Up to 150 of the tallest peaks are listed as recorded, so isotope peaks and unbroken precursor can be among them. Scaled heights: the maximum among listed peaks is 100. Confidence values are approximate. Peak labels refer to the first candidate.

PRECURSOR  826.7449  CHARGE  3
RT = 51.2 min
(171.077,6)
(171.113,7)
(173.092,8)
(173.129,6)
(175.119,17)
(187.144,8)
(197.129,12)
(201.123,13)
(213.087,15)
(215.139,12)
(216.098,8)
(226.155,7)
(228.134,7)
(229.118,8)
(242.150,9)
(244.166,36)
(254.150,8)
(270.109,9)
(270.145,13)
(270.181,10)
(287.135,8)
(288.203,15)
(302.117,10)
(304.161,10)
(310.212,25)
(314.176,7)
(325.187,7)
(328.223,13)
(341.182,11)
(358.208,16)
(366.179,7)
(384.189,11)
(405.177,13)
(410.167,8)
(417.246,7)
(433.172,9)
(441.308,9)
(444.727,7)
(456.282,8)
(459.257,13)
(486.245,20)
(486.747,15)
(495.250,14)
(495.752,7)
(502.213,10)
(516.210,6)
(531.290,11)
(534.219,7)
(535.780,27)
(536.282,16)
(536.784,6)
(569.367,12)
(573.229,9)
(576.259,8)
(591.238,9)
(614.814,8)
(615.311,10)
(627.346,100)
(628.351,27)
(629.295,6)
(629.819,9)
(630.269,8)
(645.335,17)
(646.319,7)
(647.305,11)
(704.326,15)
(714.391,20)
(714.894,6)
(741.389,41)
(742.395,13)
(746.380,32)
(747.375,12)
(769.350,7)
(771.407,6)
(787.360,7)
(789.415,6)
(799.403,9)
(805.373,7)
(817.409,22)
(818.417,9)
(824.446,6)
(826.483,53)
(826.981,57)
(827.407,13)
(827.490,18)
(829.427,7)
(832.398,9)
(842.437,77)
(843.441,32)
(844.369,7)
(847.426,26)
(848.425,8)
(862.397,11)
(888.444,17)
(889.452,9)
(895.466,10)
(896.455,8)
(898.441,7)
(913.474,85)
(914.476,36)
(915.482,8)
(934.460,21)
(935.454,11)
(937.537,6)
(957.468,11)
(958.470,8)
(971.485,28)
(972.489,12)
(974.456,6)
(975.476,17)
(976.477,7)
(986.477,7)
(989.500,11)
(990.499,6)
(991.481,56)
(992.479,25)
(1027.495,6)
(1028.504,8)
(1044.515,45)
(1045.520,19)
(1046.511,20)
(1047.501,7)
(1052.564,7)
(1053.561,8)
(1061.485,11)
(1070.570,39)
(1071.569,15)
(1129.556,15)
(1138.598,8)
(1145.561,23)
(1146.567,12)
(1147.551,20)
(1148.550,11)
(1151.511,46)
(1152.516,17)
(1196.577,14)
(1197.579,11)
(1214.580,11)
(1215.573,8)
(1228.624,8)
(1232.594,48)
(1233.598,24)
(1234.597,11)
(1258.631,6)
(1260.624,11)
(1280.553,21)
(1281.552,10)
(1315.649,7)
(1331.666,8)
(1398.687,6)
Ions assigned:
int LG 171.11
int AT 173.09
int TV-CO 173.13
int TL-CO 187.14
int TL-H2O 197.13
int TV 201.12
int PD 213.09
int TL 215.14
int TN 216.10
y(2)-H2O 226.16
a(3) 228.13
int GIA 242.15
y(2) 244.17
int PDG 270.11
int PAT 270.15
int ATN 287.14
y(6)^2 314.18
y(3)-NH3 341.18
y(3) 358.21
int ATNP 384.19
int TMAT 405.18
b(5)-H2O 410.17
int PDGY 433.17
y(4) 459.26
int PDGYT 534.22
b(6)-H2O 573.23
b(6) 591.24
y(6) 627.35
y(6) M+1 628.35
int PDGYTL 647.31
y(7) 741.39
y(7) M+1 742.40
b(8)-H2O 787.36
b(8) 805.37
y(8) 842.44
y(8) M+1 843.44
b(9) 862.40
y(9)-H2O 895.47
y(9)-NH3 896.46
y(9) 913.47
y(9) M+1 914.48
y(9) M+2 915.48
b(10)-H2O 957.47
b(10)-H2O M+1 958.47
b(10) 975.48
b(10) M+1 976.48
y(10)-NH3 1027.50
b(11)-H2O 1028.50
y(10) 1044.52
y(10) M+1 1045.52
b(11) 1046.51
b(12)-H2O 1129.56
y(11) 1145.56
y(11) M+1 1146.57
y(12)-H2O 1214.58
b(13)-H2O 1228.62
y(12) 1232.59
y(12) M+1 1233.60
y(12) M+2 1234.60
b(14)-H2O 1315.65
y(13) 1331.67
Likeliest peptide: SAPDGYTLGIATVSTMATNPATNPK
Posterior probability: 98%
Calculated monoisotopic mass: 2477.2108 Da
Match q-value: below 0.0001
Stretches of unproven order: S1-Y6, T7-L8, P20-A21, P24-K25

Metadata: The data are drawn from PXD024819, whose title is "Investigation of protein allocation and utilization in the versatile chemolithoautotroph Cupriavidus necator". The biological material was derived from Cupriavidus necator H16. Sample details: strain: H16 (DSM 428); genome: GCA_000009285.2; material: whole cells; setting: chemostat steady state; medium: minimal medium, ammonium limitation (fructose carbon source); dilution rate: 0.25 per hour. Enzyme used for proteolysis: trypsin. Fragmentation was carried out by HCD, with Q Exactive HF as the instrument.